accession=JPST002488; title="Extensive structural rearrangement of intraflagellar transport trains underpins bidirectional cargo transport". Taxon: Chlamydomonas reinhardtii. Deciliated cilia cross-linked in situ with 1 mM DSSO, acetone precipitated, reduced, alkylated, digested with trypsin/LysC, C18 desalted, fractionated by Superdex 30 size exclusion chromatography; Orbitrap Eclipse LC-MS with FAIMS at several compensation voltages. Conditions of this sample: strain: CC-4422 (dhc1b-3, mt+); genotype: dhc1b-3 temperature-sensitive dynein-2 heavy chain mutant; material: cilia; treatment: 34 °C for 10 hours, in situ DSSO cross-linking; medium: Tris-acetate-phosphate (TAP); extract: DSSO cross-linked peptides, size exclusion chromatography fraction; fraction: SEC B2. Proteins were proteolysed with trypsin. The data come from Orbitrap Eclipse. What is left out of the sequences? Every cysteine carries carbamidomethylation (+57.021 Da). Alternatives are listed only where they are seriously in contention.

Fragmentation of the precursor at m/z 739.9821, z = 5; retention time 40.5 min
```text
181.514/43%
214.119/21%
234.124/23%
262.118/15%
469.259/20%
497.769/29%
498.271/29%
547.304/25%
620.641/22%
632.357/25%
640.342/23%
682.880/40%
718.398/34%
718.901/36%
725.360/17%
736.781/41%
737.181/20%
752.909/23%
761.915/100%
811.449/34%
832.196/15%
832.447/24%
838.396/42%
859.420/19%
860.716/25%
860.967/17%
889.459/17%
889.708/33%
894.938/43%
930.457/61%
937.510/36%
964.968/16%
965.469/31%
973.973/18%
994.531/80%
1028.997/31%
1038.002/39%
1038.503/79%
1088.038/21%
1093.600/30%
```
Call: AAAINCLAHIASHSEELASQVSATGLVGPTVGHLADK (good, 90%)
PTMs: only the fixed ones
Molecular formula: C158H259N47O53S
Calculated mass: 3694.8737 Da
Explained intensity: 76%
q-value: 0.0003
Source protein: Uncharacterized protein (CHLRE_12g522150v5, A0A2K3D452)
Residues: 251-287
Precursor neutral mass: 3694.874 Da
Order not shown by the fragments: I4-E16, G25-L26, P29-V31, G32-K37
Fragment ions: b3 = 214.119 | y9^2 = 469.259 | y10^2 = 497.769 | y10^2+i = 498.271 | y11^2 = 547.304 | b18^3 = 620.641 | y13^2 = 632.357 | y6 = 640.342 | y14^2 = 682.880 | y15^2 = 718.398 | y15^2+i = 718.901 | b21^3 = 725.360 | y16-18^2 = 752.909 | y16^2 = 761.915 | y17^2 = 811.449 | b16^2 = 838.396 | b17^2 = 894.938 | b18^2 = 930.457 | y9 = 937.510 | b19-18^2 = 964.968 | b19-17^2 = 965.469 | b19^2 = 973.973 | y10 = 994.531 | b20-18^2 = 1028.997 | b20^2 = 1038.002 | b20^2+i = 1038.503 | y11 = 1093.600